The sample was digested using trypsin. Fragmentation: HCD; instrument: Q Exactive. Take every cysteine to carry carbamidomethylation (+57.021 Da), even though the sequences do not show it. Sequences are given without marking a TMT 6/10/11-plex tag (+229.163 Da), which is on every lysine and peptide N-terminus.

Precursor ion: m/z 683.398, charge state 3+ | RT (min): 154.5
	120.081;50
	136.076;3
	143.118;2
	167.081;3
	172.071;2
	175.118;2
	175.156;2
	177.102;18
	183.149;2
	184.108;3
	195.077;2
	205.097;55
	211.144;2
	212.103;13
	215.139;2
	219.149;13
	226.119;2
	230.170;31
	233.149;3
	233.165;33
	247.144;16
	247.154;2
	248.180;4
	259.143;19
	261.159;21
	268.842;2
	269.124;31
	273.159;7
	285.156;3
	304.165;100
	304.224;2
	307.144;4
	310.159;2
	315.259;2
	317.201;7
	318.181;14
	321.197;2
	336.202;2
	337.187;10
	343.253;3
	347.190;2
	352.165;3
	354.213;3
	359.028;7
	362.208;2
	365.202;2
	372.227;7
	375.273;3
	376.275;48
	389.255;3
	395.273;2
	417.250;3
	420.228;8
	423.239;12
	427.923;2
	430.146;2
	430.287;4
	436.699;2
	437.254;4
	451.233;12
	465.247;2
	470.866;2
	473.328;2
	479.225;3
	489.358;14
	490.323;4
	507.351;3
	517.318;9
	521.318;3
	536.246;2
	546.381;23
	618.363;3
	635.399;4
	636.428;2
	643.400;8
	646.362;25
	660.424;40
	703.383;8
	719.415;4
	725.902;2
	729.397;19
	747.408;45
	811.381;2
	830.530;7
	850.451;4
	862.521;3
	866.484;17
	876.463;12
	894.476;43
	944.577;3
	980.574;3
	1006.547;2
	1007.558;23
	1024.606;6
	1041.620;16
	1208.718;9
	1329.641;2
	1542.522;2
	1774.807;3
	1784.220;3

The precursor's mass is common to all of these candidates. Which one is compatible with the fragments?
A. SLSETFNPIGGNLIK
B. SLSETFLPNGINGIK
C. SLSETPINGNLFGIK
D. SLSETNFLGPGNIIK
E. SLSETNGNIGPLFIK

SLSETFLPNGINGIK, candidate B. Matched b and y ions per candidate: 10 for A, 15 for B, 9 for C, 8 for D and 9 for E.

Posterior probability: 99%
Fragment matches: 120.081 [imm(F)] | 376.275 [y(1)] | 747.408 [b(5)] | 894.476 [b(6)] | 660.424 [y(4)] | 233.165 [int(FL-CO)] | 230.170 [cleaved tag] | 269.124 [int(PNG)] | 646.362 [b(4)] | 1007.558 [b(7)] | 546.381 [y(3)] | 261.159 [int(FL)] | 729.397 [b(5)-H2O] | 866.484 [a(6)] | 1041.620 [y(8)] | 489.358 [y(2)] | 212.103 [int(PN)] | 876.463 [b(6)-H2O] | 517.318 [b(3)] | 643.400 [y(4)-NH3] | 317.201 [b(1)] | 830.530 [y(6)] | 1024.606 [y(8)-NH3] | 430.287 [b(2)] | 719.415 [a(5)] | 944.577 [y(7)] | 618.363 [a(4)] | 184.108 [int(PN-CO)] | 285.156 [int(NGI)] | 521.318 [y(8)^2+] | 183.149 [int(LP-CO)] | 362.208 [int(TFL)] | 172.071 [int(NG)] | 211.144 [int(LP)]